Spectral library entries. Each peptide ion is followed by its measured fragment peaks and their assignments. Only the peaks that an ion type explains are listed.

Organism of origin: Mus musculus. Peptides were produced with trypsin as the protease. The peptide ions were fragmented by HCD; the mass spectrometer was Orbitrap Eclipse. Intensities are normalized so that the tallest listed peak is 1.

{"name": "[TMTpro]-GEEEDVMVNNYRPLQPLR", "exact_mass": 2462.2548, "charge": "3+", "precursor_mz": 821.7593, "m_z": [112.087, 136.076, 158.092, 175.119, 183.149, 203.121, 211.144, 229.093, 231.116, 241.082, 259.093, 271.176, 305.214, 339.203, 362.235, 368.229, 374.119, 385.256, 491.279, 496.288, 620.320, 706.425, 723.451, 750.909, 800.443, 857.955, 862.525, 864.390, 963.458, 986.999, 1025.588, 1040.012, 1094.499, 1139.632, 1253.673, 1352.740, 1483.783, 1582.851], "rel_int": [0.09, 0.10, 0.10, 1.00, 0.24, 0.14, 0.20, 0.09, 0.09, 0.14, 0.10, 0.13, 0.38, 0.25, 0.08, 0.39, 0.11, 0.42, 0.14, 0.09, 0.20, 0.16, 0.86, 0.10, 0.86, 0.16, 0.15, 0.86, 0.27, 0.08, 0.15, 0.09, 0.16, 0.17, 0.41, 0.23, 0.25, 0.09], "assignment": ["imm R-NH3", "imm Y", "y1-NH3+", "y1+", "internal-PL-CO", "internal-VM-CO", "internal-PL", "internal-NN", "internal-VM", "internal-EE-H2O", "internal-EE", "y2-NH3+", "whole tag", "internal-PLQ", "b1+", "y3-NH3+", "internal-EED", "y3+", "b2+", "y4-NH3+", "b3+", "y6-NH3+", "y6+", "y12++", "y13++", "y14++", "y7-NH3+", "b5+", "b6+", "y16++", "y8-NH3+", "b15++", "b7+", "y9-NH3+", "y10-NH3+", "y11-NH3+", "y12-NH3+", "y13-NH3+"]}
Reliability: 0.99

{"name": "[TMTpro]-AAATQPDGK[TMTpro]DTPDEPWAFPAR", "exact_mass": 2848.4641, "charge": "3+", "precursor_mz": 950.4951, "m_z": [141.102, 169.097, 175.119, 213.087, 284.139, 305.214, 326.182, 343.208, 348.257, 355.177, 376.251, 447.289, 473.250, 490.277, 490.332, 518.325, 561.314, 619.374, 719.436, 729.422, 747.433, 844.445, 955.477, 973.487, 1185.566, 1286.615, 1401.647], "rel_int": [0.24, 0.28, 0.51, 0.09, 0.07, 0.45, 0.26, 0.30, 0.20, 0.20, 0.38, 0.35, 0.08, 0.16, 0.08, 0.31, 0.07, 0.25, 0.10, 0.10, 0.16, 1.00, 0.12, 0.68, 0.21, 0.35, 0.09], "assignment": ["internal-PA-CO", "internal-PA", "y1+", "internal-PD", "internal-PW", "whole tag", "y3-NH3+", "y3+", "a1+", "internal-PWA", "b1+", "b2+", "y4-NH3+", "y4+", "a3+", "b3+", "y5+", "b4+", "a5+", "b5-H2O+", "b5+", "y7+", "y8-H2O+", "y8+", "y10+", "y11+", "y12+"]}
Reliability: 0.99

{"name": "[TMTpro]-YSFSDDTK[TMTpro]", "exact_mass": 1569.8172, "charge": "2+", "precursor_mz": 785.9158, "m_z": [120.081, 305.214, 440.282, 451.319, 468.277, 537.299, 552.367, 555.309, 667.394, 674.382, 789.411, 869.451, 904.437, 1016.520, 1019.462, 1103.552], "rel_int": [0.07, 0.93, 0.54, 0.85, 0.80, 0.16, 1.00, 0.41, 0.63, 0.25, 0.21, 0.32, 0.53, 0.12, 0.59, 0.41], "assignment": ["imm F", "whole tag", "a1+", "y1+", "b1+", "b2-H2O+", "y2+", "b2+", "y3+", "a3+", "b4+", "y5+", "b5+", "y6+", "b6+", "y7+"]}
Reliability: 0.99

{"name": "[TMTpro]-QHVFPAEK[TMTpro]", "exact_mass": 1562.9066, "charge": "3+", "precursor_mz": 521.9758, "m_z": [110.071, 120.081, 141.102, 169.097, 285.669, 298.139, 305.214, 335.204, 374.730, 405.278, 408.738, 433.273, 448.264, 451.319, 542.336, 562.351, 570.331, 580.362, 641.405, 651.399, 669.400, 748.452, 788.473, 816.468, 895.520], "rel_int": [0.45, 0.10, 0.11, 0.09, 0.99, 0.03, 0.14, 0.23, 0.23, 0.10, 0.04, 1.00, 0.04, 0.36, 0.20, 0.05, 0.92, 0.32, 0.09, 0.41, 0.20, 0.53, 0.04, 0.08, 0.11], "assignment": ["imm H", "imm F", "internal-PA-CO", "internal-PA", "b2++", "internal-PAE", "whole tag", "b3++", "y4++", "a1+", "b4++", "b1+", "y5++", "y1+", "a2+", "y2-H2O+", "b2+", "y2+", "a3+", "y3+", "b3+", "y4+", "a4+", "b4+", "y5+"]}
Reliability: 0.99

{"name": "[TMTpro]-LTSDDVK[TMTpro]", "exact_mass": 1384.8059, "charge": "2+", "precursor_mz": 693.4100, "m_z": [305.214, 318.093, 390.304, 418.299, 419.141, 451.320, 519.347, 550.389, 588.367, 606.379, 665.417, 721.406, 780.444, 818.421, 836.434, 867.476, 907.506, 935.502, 968.524], "rel_int": [0.54, 0.03, 0.39, 0.72, 0.08, 0.70, 0.23, 0.60, 0.03, 0.06, 0.31, 0.39, 0.11, 0.06, 1.00, 0.19, 0.06, 0.22, 0.30], "assignment": ["whole tag", "internal-SDD", "a1+", "b1+", "internal-TSDD", "y1+", "b2+", "y2+", "b3-H2O+", "b3+", "y3+", "b4+", "y4+", "b5-H2O+", "b5+", "y5+", "a6+", "b6+", "y6+"]}
Reliability: 0.99

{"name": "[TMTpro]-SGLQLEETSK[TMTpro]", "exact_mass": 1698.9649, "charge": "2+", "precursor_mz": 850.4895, "m_z": [305.214, 364.251, 392.246, 449.267, 451.320, 534.358, 538.351, 562.350, 639.399, 662.415, 690.409, 750.433, 768.442, 803.496, 932.536, 1061.583, 1162.628], "rel_int": [0.48, 0.08, 0.19, 0.27, 0.55, 0.12, 0.26, 0.15, 0.16, 0.10, 0.45, 1.00, 0.18, 0.13, 0.27, 0.12, 0.09], "assignment": ["whole tag", "a1+", "b1+", "b2+", "y1+", "a3+", "y2+", "b3+", "y3+", "a4+", "b4+", "y4-H2O+", "y4+", "b5+", "b6+", "b7+", "b8+"]}
Reliability: 0.99